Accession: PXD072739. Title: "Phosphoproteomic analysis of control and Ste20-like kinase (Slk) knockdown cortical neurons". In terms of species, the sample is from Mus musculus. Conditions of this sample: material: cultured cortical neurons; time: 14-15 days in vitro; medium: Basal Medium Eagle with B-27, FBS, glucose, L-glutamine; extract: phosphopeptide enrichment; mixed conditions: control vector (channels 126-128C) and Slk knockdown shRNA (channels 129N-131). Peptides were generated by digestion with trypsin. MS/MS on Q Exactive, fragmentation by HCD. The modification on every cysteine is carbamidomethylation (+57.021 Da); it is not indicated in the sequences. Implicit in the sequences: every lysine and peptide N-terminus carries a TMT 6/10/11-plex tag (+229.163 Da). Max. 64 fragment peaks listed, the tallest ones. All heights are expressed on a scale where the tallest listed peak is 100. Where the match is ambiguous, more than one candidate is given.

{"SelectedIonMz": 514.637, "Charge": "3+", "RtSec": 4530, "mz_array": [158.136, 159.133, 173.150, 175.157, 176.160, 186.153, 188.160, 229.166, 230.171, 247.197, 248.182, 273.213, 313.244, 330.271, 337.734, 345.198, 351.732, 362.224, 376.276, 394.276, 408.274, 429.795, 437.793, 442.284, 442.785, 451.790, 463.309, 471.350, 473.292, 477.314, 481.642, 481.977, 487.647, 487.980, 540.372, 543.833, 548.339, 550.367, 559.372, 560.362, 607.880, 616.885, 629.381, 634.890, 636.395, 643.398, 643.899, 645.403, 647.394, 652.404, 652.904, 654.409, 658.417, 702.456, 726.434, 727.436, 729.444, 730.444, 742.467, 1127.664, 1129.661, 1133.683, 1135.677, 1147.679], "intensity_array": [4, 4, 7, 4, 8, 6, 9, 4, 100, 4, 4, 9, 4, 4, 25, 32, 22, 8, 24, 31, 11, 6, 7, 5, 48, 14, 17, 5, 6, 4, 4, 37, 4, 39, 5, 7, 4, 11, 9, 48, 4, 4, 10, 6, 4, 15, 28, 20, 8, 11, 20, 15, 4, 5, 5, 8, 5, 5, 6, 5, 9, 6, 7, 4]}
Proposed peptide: DKLS(ph)PSK
Reliability: 98%
Molecular formula: C57[13C]12H120N12[15N]3O21P; Calculated monoisotopic mass: 1540.8834 Da; Bond coverage: 6 of 6; Organism: Mus musculus; Observed mass: 1540.889 Da
Peak annotations: 230.171: intact tag; 345.198: b1; 351.732: b2++; 376.276: y1; 408.274: b3++; 442.785: b4-H3PO4++; 463.309: y2; 481.977: precursor-H3PO4+++; 550.367: y6-H3PO4++; 560.362: y3; 629.381: y4-H3PO4; 702.456: b2; 742.467: y5-H3PO4